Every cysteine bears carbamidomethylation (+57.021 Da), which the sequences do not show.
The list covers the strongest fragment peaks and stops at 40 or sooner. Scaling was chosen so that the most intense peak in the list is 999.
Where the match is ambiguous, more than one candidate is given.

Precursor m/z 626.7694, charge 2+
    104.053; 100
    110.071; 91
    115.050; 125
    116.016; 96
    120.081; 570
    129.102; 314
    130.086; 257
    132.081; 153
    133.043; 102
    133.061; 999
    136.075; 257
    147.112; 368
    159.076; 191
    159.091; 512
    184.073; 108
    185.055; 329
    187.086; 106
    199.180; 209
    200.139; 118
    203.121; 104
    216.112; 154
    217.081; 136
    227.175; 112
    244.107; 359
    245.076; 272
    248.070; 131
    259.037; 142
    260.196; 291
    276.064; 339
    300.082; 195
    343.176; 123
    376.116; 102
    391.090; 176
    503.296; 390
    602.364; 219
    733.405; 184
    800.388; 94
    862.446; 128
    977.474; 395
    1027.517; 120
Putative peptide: DCDEMVGWIK (99%)
Modifications: only the fixed ones
Molecular formula: C53H81N13O18S2
Calculated mass: 1251.5264 Da
Explained intensity: 45%
Backbone bonds with an ion: 7 of 9
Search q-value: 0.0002
Source protein: BMA-SPC-1 (Bma-spc-1, A0A0H5S2L4)
Species: Brugia malayi
Interpreted peaks: immonium W at 159.091; y8 at 977.474; y4 at 503.296; y1 at 147.112; b2 at 276.064; y1-H2O at 129.102; y2 at 260.196; y1-NH3 at 130.086; y5 at 602.364; y6 at 733.405; b3 at 391.090; a2 at 248.070; y7 at 862.446; int VGW at 343.176; int DEM at 376.116; immonium C(cam) at 133.043; immonium M at 104.053

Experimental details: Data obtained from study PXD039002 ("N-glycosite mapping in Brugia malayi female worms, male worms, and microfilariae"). The sample comes from Brugia malayi. Experimental condition: material: microfilariae; time: microfilariae; treatment: PNGase F deglycosylation in 18O water; extract: total tryptic peptides (no enrichment). Protease: trypsin. For these measurements the instrument was Q Exactive and fragmentation was done by HCD.